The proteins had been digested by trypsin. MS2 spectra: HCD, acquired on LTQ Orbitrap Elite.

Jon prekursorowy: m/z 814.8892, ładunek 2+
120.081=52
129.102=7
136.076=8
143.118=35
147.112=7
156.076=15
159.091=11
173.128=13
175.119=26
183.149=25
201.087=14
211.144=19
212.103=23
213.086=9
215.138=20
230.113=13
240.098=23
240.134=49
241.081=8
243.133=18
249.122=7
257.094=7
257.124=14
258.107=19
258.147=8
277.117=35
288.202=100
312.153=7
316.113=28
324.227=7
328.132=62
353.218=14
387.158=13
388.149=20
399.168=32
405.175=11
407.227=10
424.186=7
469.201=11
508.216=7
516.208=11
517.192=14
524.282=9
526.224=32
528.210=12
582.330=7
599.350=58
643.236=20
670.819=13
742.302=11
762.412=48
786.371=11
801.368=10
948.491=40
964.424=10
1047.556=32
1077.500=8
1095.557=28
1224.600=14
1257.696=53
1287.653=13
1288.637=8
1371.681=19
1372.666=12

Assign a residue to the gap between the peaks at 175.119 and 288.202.
A gap of 113.083 fits leucine or isoleucine (L/I), residue mass 113.084.

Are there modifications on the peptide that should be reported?
The answer is no.

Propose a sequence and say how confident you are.
QEFEFWYPVDLR (high)

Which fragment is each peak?
120.081 (immonium F); 136.076 (immonium Y); 159.091 (immonium W); 175.119 (y1); 230.113 (a2); 240.098 (b2-18); 241.081 (b2-17); 249.122 (internal EF-28); 258.107 (b2); 277.117 (internal EF); 288.202 (y2); 312.153 (internal PVD); 388.149 (b3-17); 405.175 (b3); 424.186 (internal FEF); 516.208 (b4-18); 517.192 (b4-17); 599.350 (y5); 762.412 (y6); 948.491 (y7); 1095.557 (y8); 1224.600 (y9); 1371.681 (y10)